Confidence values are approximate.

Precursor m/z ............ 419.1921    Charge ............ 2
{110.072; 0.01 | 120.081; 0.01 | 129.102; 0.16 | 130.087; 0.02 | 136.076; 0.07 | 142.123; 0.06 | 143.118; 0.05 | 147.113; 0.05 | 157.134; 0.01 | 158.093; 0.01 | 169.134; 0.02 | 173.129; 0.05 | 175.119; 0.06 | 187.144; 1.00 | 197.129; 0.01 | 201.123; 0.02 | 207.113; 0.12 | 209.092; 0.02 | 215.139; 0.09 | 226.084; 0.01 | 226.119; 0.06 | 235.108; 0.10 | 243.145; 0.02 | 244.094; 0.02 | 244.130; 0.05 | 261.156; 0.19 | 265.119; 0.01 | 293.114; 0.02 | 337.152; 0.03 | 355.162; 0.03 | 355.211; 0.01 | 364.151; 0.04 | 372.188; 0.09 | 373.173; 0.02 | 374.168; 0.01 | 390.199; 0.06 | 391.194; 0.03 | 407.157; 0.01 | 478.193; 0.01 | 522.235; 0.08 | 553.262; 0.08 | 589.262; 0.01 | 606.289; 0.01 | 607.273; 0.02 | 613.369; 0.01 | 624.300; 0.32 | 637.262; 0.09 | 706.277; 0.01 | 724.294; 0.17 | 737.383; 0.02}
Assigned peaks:
| m/z | ion |
|---|---|
| 175.12 | y1 |
| 391.19 | y3 |
| 522.24 | y4 |
| 637.26 | y5 |
| 724.29 | y6 |
| 201.12 | b2 |
| 158.09 | y1-NH3 |
| 374.17 | y3-NH3 |
| 706.28 | y6-H2O |
| 173.13 | a2 |
Possible sequences:
1) LSDMSER (very high)
Modifications: none
Formula: C32H56N10O14S
Theoretical neutral mass: 836.3698 Da
Error: -0.2 ppm
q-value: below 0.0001
Source protein: Collagen alpha-1(XXVI) chain (COL26A1, Q96A83)
Protein's organism: Homo sapiens
Measured neutral mass: 836.370 Da

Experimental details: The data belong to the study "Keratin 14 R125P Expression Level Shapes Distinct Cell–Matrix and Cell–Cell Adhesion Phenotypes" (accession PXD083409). Sample species: Homo sapiens. For digestion, trypsin was used. Instrument: Q Exactive HF.